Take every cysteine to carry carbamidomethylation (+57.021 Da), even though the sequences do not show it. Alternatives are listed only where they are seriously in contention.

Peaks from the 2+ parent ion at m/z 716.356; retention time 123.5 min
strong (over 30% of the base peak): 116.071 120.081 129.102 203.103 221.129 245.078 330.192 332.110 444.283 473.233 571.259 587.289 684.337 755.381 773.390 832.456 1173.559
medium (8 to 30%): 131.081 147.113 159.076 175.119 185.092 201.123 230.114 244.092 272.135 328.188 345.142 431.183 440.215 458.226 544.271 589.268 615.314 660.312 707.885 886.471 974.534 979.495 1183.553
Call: SAADLMLALVDESP
ID confidence: 99%
Other possibilities: nothing close
PTMs: none; Monoisotopic mass: 1430.6963 Da; Matched intensity: 44%; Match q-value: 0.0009; Residues whose order the peaks leave open: S1-A2, L7-A8, V10-E12
Peak assignments:
116.071 y1
131.081 a2
159.076 b2
185.092 y2-H2O
203.103 y2
230.114 b3
328.188 internal LVD
332.110 internal DES
345.142 b4
440.215 b5-H2O
458.226 b5
571.259 b6-H2O
589.268 b6
684.337 b7-H2O
755.381 b8-H2O
773.390 b8
886.471 b9

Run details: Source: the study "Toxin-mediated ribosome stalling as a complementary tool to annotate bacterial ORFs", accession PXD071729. Sample species: Mycobacterium tuberculosis H37Rv. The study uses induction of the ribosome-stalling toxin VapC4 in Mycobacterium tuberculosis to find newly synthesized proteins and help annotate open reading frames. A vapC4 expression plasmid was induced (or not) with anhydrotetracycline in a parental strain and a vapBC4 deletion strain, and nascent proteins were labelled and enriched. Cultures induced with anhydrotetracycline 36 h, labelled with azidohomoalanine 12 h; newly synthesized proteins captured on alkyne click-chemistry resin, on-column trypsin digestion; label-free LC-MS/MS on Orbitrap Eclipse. Proteins were subjected to digestion with trypsin. Recorded on Orbitrap Eclipse.